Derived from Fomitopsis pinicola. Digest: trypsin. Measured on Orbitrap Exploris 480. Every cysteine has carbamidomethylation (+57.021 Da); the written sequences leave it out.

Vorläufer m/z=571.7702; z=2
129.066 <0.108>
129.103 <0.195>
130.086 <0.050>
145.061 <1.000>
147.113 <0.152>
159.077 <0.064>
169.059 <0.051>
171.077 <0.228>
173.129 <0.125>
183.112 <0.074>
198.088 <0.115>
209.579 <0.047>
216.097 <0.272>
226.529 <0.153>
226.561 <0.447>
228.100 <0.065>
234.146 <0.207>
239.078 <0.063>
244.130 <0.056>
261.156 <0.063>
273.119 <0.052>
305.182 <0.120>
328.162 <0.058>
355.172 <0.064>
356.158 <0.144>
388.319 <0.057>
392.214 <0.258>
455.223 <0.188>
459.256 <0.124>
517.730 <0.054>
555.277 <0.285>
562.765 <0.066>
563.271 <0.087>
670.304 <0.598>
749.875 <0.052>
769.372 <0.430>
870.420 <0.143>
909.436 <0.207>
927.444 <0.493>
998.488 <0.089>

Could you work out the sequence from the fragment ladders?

The neutral mass of the precursor (m/z 571.7702, 2+) is 1141.526 Da.

y ladder from the C-terminus, baseline water + proton = 19.018:
y1 147.113: +128.095 = K
y2 234.146: +87.033 = S
y3 305.182: +71.036 = A
y4 392.214: +87.032 = S
y5 555.277: +163.063 = Y
y6 670.304: +115.027 = D
y7 769.372: +99.068 = V
y8 870.420: +101.048 = T
y9 927.444: +57.024 = G
y10 998.488: +71.044 = A
Mass difference, last y ion to MH+: 144.05 = a gap that fits G + S (order open)

b ladder (N-terminus first), start = proton (1.007):
b2 145.061: +144.054 = a gap that fits G + S (order open)
b3 216.097: +71.036 = A
b4 273.119: +57.022 = G

Result: (144.054 Da)AGTVDYSASK, incomplete where a mass is shown.

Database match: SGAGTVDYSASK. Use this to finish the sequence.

144.054: SG, 144.053 by calculation
Its calculated mass is 1141.525 Da, and the precursor gives 1141.526.

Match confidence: secure
Fragment annotation: 145.061: b_2 | 670.304: y_6 | 927.444: y_9 | 769.372: y_7 | 555.277: y_5 | 216.097: b_3 | 392.214: y_4 | 234.146: y_2 | 909.436: y_9-H2O | 129.103: y_1-H2O | 455.223: b_6-H2O | 147.113: y_1 | 356.158: b_5-H2O | 870.420: y_8 | 305.182: y_3 | 198.088: b_3-H2O | 129.066: GA internal | 998.488: y_10 | 563.271: parent-H2O^2+ iso1 | 562.765: parent-H2O^2+ | 159.077: GT internal | 273.119: b_4 | 130.086: y_1-NH3